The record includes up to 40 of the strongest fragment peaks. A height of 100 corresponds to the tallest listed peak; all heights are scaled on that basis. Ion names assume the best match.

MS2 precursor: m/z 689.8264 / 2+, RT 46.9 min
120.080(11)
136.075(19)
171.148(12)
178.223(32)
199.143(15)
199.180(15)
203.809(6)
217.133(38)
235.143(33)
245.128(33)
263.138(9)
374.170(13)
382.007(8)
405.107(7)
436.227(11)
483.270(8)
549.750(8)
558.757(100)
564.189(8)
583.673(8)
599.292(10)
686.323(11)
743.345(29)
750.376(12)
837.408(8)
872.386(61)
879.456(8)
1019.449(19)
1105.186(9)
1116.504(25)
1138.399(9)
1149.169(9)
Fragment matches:
ion	m/z
immonium F	120.08
immonium Y	136.08
a2	235.14
b2-18	245.13
b2	263.14
internal-PFE	374.17
y4	436.23
y10-18^2	549.75
y10^2	558.76
y5	599.29
y6	686.32
y7	743.35
y8	872.39
y9	1019.45
y10	1116.50
Likeliest peptide: YVPFEGSYGFGR - 99%
Modified residues: none | Formula: C66H87N15O18 | Mass error: +2.1 ppm | Backbone bonds with an ion: 7 of 11 | Precursor neutral mass: 1377.638 Da

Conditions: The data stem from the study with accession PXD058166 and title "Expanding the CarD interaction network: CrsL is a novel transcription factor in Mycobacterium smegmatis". Sampled organism(s): Mycolicibacterium smegmatis. Experimental condition: material: cells; genotype: CarD-FLAG; treatment: anhydrotetracycline induction; dose: 1 ng/mL anhydrotetracycline; time: stationary phase (24 h); medium: Middlebrook 7H9 with 0.2% glycerol and 0.05% Tween 80; extract: anti-FLAG immunoprecipitation eluate. Proteins were cut into peptides with trypsin. Setup: Orbitrap Fusion Lumos, HCD.